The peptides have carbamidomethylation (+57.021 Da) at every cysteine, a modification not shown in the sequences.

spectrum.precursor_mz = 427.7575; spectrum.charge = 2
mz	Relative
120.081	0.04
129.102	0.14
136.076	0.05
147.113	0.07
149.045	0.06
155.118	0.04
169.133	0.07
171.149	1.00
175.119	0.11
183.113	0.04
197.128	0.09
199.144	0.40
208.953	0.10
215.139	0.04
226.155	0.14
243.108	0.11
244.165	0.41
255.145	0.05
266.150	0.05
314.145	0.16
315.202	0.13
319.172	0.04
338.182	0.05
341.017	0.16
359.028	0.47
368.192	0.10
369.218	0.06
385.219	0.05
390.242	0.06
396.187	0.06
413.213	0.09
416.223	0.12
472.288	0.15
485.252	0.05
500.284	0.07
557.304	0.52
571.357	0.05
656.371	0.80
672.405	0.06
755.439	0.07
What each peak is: y1 147.11, y2 244.17, y3 315.20, y5 500.28, y6 557.30, y7 656.37, y8 755.44, b2 199.14, y1-H2O 129.10, y2-H2O 226.16, a2 171.15, GGQ internal 243.11, GGQA internal 314.15
Peptide: VVVGGQAPK
ID confidence: 99%
Modifications: none
Calculated monoisotopic mass: 853.5022 Da
Precursor error: -2.0 ppm
Bonds covered: 7 of 8
Stretches of unproven order: G5-Q6

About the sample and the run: Sample species: Homo sapiens. Precursors were fragmented using HCD.